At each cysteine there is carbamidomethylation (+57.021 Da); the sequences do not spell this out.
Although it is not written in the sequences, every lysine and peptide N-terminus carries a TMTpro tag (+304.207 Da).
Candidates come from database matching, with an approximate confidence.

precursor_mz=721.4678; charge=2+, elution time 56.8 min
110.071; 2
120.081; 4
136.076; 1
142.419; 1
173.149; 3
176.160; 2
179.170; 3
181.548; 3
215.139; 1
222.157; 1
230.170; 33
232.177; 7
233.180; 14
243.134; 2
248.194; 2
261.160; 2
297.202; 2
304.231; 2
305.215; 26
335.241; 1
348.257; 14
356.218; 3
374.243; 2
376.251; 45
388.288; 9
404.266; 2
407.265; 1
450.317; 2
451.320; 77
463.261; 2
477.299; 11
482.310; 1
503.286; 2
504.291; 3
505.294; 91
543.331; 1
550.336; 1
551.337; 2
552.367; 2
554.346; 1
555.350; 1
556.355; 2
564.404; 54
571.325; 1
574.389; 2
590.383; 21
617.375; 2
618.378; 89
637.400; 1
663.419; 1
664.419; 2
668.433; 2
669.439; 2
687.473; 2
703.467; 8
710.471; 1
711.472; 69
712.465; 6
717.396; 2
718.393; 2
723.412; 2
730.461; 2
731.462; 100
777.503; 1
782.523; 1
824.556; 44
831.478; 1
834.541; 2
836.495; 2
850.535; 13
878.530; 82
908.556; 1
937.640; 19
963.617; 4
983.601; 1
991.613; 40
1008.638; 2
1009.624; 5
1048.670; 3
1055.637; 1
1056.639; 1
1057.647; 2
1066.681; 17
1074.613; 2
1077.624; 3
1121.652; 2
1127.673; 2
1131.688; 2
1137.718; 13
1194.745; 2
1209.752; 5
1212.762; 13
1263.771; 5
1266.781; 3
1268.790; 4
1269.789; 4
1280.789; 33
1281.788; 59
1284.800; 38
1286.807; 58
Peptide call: AEILFLK (confidence 0.99)
Molecular formula: C57[13C]14H118N10[15N]4O16 | Intensity explained: 68% | Bonds covered: 6 of 6 | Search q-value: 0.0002 | Protein: Rab GTPase-binding effector protein 1 (Rabep1, O35551) | Position in protein: 704-710 | Protein's organism: Mus musculus | Measured neutral mass: 1440.921 Da | Order not fixed by the main ion series: none
Fragment annotation: imm F 120.081 | internal EI-28 215.139 | internal EI 243.134 | internal LF 261.160 | whole tag 305.215 | a(1) 348.257 | internal EIL 356.218 | internal ILF 374.243 | b(1) 376.251 | y(4)-17^2 404.266 | y(1) 451.320 | a(2) 477.299 | internal EILF 503.286 | b(2) 505.294 | y(2) 564.404 | a(3) 590.383 | b(3) 618.378 | a(4) 703.467 | y(3) 711.472 | prec-18^2 712.465 | b(4) 731.462 | y(4) 824.556 | a(5) 850.535 | b(5) 878.530 | y(5) 937.640 | a(6) 963.617 | b(6) 991.613 | y(6)-18 1048.670 | y(6) 1066.681

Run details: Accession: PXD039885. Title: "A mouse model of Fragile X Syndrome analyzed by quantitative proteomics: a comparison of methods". Biological source: Mus musculus. The protein sample was treated with trypsin for digestion. Instrument = Orbitrap Eclipse; fragmentation = HCD.